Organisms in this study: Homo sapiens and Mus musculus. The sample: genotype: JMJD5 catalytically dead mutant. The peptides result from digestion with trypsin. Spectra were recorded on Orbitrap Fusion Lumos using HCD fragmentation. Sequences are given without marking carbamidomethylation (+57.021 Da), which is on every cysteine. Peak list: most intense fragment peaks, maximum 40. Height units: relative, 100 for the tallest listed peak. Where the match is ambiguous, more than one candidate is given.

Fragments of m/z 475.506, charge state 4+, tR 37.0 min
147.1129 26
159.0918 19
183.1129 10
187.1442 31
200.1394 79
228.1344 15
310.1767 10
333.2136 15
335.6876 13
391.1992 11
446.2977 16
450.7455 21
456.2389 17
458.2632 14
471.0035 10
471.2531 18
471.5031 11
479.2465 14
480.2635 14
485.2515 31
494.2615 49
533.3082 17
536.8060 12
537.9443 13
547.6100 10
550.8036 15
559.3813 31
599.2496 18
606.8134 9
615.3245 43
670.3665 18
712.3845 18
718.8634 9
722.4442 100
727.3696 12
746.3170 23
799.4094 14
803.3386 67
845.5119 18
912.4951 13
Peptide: [Carbamyl]-RRMTIAQSLEHSWIK - 40% or anything else - 60%
Measured neutral mass: 1897.995 Da
Fragment assignments:
mz,ion
147.1129,y1+ +K
533.3082,y4+ +SWI
670.3665,y5+ +H
335.6876,y5++
799.4094,y6+ +E
912.4951,y7+ +L
450.7455,b7++
494.2615,b8++ +S
550.8036,b9++ +L
615.3245,b10++ +E
456.2389,b11+++ +H
727.3696,b12++ +S
485.2515,b12+++
391.1992,y6-H2O++
606.8134,b10-NH3++
718.8634,b12-NH3++
471.0035,precursor-H2O++++
471.2531,precursor-NH3++++
159.0918,immonium W
471.5031,precursor-NH3++++ iso1